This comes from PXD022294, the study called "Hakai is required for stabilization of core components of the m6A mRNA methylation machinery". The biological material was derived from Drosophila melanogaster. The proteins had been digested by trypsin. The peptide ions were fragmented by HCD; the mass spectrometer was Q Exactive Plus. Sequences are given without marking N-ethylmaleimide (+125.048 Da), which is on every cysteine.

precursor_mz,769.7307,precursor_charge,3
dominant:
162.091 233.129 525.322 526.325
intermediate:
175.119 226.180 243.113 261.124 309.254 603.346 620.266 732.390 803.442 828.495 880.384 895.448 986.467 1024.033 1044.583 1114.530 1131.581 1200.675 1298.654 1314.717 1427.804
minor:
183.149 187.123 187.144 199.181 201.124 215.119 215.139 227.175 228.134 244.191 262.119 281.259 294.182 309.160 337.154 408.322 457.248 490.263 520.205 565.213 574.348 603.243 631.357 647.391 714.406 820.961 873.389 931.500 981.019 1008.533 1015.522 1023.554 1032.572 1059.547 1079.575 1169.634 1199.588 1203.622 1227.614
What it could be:
* [Acetyl]-FASGDFNVINGVLQTAHSLFK - 80%
Neutral mass: 2306.170 Da
Annotated peaks:
162.091  a1
233.129  a2
243.113  b2-H2O
261.124  b2
294.182  y2
457.248  y8-H2O²⁺
520.205  b5
631.357  y5
714.406  y13²⁺
803.442  y7
820.961  y15²⁺
880.384  b8
931.500  y8
1015.522  y19-NH3²⁺
1024.033  y19²⁺
1044.583  y9
1059.547  y20²⁺
1200.675  y11
1314.717  y12
1427.804  y13